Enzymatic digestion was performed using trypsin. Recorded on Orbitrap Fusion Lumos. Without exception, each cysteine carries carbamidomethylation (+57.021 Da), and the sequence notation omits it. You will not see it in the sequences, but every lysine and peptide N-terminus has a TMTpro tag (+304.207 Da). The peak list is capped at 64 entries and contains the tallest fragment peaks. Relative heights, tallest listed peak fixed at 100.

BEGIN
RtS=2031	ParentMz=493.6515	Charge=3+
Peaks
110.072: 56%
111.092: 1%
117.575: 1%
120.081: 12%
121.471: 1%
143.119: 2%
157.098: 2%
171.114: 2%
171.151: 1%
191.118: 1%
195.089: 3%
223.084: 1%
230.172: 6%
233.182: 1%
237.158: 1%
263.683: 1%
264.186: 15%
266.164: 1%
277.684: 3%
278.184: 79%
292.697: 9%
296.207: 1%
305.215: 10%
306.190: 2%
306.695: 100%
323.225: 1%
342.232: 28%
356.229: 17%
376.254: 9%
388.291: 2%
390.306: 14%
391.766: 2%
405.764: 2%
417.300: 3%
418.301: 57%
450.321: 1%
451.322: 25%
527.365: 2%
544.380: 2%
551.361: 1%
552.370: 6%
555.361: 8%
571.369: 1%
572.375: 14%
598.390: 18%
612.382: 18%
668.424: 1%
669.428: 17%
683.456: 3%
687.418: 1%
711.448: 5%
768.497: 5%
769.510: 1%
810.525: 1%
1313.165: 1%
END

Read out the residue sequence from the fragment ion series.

A precursor at m/z 493.6515 with charge 3+ means a neutral mass of 1477.933 Da.

y ions read from the C-terminal end; the starting point is water plus a proton (19.018):
y1 451.322: +432.304 = K(+304.21)
y2 598.390: +147.068 = F
y3 669.428: +71.038 = A
y4 768.497: +99.069 = V
From the end of the y ladder to the whole peptide (MH+): 710.44 = a gap (residues unknown)

b series from the N-terminal end, starting value H+ (1.007):
b1 418.301: +417.294 = L/I with the terminal +304.21
b2 555.361: +137.060 = H
b3 612.382: +57.021 = G
b4 711.448: +99.066 = V
b5 810.525: +99.077 = V
Mass difference, last b ion to MH+ minus H2O: 650.40 = a gap (residues unknown)

We match the spectrum to IHGVVAFK, calculated mass 1477.927 Da. These steps cannot tell L from I.

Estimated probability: 0.99
Peak identities:
110.072 imm H
120.081 imm F
143.119 internal-VA-28
157.098 internal-GV
171.114 internal-VA
195.089 internal-HG
278.184 b(2)^2
305.215 whole tag
306.695 b(3)^2
356.229 b(4)^2
390.306 a(1)
405.764 b(5)^2
418.301 b(1)
451.322 y(1)
527.365 a(2)
555.361 b(2)
598.390 y(2)
612.382 b(3)
669.428 y(3)
683.456 a(4)
711.448 b(4)
768.497 y(4)
810.525 b(5)